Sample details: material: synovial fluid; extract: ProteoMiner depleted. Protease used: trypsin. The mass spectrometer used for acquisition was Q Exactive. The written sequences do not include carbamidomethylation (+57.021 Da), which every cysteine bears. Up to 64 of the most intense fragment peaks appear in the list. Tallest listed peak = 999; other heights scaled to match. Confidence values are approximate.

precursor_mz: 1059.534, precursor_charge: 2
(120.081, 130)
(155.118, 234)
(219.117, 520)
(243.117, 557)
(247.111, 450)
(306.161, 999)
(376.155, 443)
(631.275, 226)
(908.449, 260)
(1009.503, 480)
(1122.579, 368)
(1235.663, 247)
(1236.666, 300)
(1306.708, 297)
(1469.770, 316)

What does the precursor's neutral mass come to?
The m/z less the proton mass (1.00728), all multiplied by 2, is 2117.053 Da.

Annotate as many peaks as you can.
306.161 (y2), 908.449 (y8), 1009.503 (y9), 1122.579 (y10), 1235.663 (y11), 1306.708 (y12), 1469.770 (y13), 247.111 (b2), 376.155 (b3), 631.275 (b6-H2O), 219.117 (a2), 1236.666 (y11 isotope)

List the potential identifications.
M[Oxidation]VETTAYALLTSLSLSDMR, secure